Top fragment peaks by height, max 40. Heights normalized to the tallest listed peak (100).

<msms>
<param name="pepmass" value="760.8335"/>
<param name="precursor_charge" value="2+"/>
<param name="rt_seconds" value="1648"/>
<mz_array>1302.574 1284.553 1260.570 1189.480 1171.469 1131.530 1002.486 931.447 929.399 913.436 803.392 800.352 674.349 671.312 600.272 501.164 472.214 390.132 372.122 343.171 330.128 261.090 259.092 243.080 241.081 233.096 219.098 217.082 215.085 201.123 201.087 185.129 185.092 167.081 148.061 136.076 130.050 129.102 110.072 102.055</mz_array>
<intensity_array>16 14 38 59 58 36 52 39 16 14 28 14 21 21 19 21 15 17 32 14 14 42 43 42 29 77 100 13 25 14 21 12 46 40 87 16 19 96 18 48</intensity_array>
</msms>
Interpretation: EMEEAQERADIAE (confidence 0.99)
PTMs: none; Monoisotopic mass: 1519.6461 Da; Precursor mass error: +4.2 ppm; Share of listed intensity explained: 75%; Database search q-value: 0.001
Marked peaks:
  148.061 y1
  219.098 y2
  674.349 y6
  803.392 y7
  931.447 y8
  1002.486 y9
  1131.530 y10
  1260.570 y11
  261.090 b2
  390.132 b3
  1189.480 b10
  1302.574 b11
  130.050 y1-H2O
  201.087 y2-H2O
  913.436 y8-H2O
  243.080 b2-H2O
  372.122 b3-H2O
  501.164 b4-H2O
  1171.469 b10-H2O
  1284.553 b11-H2O
  102.055 a1
  233.096 a2
  185.129 IA internal
  241.081 EE-H2O internal
  259.092 EE internal
  330.128 EEA internal
  343.171 RAD internal
  472.214 ERAD internal

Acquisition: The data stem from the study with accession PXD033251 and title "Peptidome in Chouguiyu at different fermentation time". Sample from Siniperca chuatsi. Experimental condition: material: fermented fish (Chouguiyu); treatment: spontaneous fermentation; time: 8 days fermentation; extract: peptide extract (0.01 M HCl, ethanol deproteinised). No enzymatic digestion preceded the measurement of these peptides. Fragmentation was carried out by HCD, with Q Exactive HF as the instrument.